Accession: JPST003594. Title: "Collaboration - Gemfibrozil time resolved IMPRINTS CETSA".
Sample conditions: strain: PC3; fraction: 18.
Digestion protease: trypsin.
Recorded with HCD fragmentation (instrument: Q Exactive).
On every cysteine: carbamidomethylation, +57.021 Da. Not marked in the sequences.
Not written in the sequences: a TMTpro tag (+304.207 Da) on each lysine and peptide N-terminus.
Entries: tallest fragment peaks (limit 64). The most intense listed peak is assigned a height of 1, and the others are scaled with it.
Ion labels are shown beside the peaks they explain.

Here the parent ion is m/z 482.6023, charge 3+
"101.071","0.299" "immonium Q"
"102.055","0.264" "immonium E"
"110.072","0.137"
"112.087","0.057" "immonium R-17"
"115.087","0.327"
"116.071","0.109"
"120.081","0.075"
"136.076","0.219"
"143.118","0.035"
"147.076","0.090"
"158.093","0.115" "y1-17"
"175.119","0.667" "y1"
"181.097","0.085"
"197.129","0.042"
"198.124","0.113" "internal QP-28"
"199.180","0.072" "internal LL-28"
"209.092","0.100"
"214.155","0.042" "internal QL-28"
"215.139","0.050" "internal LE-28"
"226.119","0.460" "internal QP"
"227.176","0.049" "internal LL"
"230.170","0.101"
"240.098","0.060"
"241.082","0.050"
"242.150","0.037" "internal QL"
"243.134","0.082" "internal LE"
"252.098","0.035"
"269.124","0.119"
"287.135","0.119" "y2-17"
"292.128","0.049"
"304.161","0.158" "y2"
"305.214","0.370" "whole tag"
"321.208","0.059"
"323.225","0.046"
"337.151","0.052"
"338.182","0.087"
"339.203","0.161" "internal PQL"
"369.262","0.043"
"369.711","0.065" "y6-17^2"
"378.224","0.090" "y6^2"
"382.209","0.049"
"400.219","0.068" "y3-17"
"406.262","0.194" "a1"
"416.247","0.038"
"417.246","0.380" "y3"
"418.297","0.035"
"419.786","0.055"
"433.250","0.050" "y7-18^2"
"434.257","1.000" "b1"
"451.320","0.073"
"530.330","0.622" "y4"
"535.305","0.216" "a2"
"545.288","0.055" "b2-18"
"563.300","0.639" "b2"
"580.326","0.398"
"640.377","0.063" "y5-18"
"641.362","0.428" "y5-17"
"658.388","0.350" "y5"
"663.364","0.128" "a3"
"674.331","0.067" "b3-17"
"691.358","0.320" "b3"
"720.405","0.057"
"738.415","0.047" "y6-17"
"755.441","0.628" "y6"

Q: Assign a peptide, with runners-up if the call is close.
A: EEQPQLLER
Confidence: 99%

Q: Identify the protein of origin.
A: Glutamate-rich protein 5 (ERICH5, Q6P6B1), residues 252 to 260.

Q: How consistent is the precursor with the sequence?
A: The theoretical m/z is 482.6022, which gives an error of +0.3 ppm.

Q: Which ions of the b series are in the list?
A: b1, b2 and b3.